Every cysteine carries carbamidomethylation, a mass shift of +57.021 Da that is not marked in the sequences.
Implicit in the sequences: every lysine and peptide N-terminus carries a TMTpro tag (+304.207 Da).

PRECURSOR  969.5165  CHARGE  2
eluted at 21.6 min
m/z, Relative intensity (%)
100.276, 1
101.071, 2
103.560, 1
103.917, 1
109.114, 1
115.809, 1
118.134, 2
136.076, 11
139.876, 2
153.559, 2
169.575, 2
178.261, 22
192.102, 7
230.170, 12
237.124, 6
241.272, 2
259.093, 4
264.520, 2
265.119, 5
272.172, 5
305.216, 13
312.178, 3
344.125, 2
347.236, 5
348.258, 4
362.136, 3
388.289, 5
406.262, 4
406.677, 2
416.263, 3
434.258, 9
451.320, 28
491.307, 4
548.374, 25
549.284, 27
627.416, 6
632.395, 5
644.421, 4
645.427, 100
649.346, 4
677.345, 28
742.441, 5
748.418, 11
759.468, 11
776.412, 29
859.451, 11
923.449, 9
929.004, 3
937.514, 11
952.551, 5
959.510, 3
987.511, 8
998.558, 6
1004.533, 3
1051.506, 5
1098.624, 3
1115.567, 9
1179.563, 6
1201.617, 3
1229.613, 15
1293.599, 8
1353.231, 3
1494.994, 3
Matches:
* EDQVM(ox)QQNPPK (99%)
Mods: oxidation on M5; Chemical formula: C70[13C]14H138N18[15N]4O27S; Monoisotopic mass: 1937.0174 Da; Precursor error: +0.6 ppm; Bond coverage: 10 of 10; Order not fixed by the main ion series: none
Peak assignments: 101.071 [immonium Q], 305.216 [cleaved tag], 406.262 [a(1)], 434.258 [b(1)], 451.320 [y(1)], 548.374 [y(2)], 549.284 [b(2)], 627.416 [y(3)-H2O], 645.427 [y(3)], 649.346 [a(3)], 677.345 [b(3)], 742.441 [y(4)-NH3], 748.418 [a(4)], 759.468 [y(4)], 776.412 [b(4)], 859.451 [b(5)-CH4SO], 923.449 [b(5)], 937.514 [parent-CH4SO 2+], 987.511 [b(6)-CH4SO], 998.558 [y(6)-NH3], 1051.506 [b(6)], 1098.624 [y(7)-CH4SO], 1115.567 [b(7)-CH4SO], 1179.563 [b(7)], 1229.613 [b(8)-CH4SO], 1293.599 [b(8)]

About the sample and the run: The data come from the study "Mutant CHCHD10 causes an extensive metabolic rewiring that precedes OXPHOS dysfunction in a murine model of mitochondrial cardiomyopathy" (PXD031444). Organism(s): Mus musculus. Cleavage enzyme: trypsin. Instrument: Orbitrap Fusion Lumos, HCD.